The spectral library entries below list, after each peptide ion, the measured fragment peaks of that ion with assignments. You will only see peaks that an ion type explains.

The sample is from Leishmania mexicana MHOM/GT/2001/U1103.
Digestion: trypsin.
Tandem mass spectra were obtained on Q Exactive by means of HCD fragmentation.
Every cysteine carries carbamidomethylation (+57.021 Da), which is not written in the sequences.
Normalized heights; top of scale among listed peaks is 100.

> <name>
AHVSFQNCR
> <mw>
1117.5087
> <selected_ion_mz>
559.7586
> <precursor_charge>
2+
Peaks
pico 181.1084 intens. 26 a2
pico 187.1070 intens. 2 internal VS
pico 209.1031 intens. 100 b2
pico 209.1393 intens. 13 internal HV-CO
pico 237.1344 intens. 5 internal HV
pico 243.1081 intens. 9 internal QN
pico 308.1709 intens. 16 b3
pico 318.1254 intens. 5 y2-NH3
pico 335.1465 intens. 4 y2
pico 377.1949 intens. 2 b4-H2O
pico 432.1652 intens. 11 y3-NH3
pico 724.3204 intens. 13 y5
pico 811.3508 intens. 62 y6
pico 892.4141 intens. 4 y7-H2O
pico 910.4185 intens. 63 y7
//
Match confidence: strong, 90%

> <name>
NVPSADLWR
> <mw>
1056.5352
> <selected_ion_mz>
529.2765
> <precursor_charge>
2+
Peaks
pico 185.0921 intens. 7 internal PS
pico 186.1238 intens. 76 a2
pico 187.0714 intens. 2 internal AD
pico 214.1186 intens. 7 b2
pico 238.1182 intens. 4 internal PSA-H2O
pico 256.1295 intens. 3 internal PSA
pico 274.1031 intens. 4 internal SAD
pico 344.1714 intens. 8 y2-NH3
pico 361.1966 intens. 7 y2
pico 371.1552 intens. 18 internal PSAD
pico 422.7188 intens. 5 y7++
pico 457.2562 intens. 3 y3-NH3
pico 474.2820 intens. 44 y3
pico 484.2408 intens. 6 internal PSADL
pico 589.3080 intens. 9 y4
pico 642.3336 intens. 4 y5-H2O
pico 660.3474 intens. 23 y5
pico 729.3670 intens. 4 y6-H2O
pico 747.3781 intens. 71 y6
pico 826.4186 intens. 6 y7-H2O
pico 827.4081 intens. 6 y7-NH3
pico 844.4307 intens. 100 y7
//
Match confidence: very strong, 99%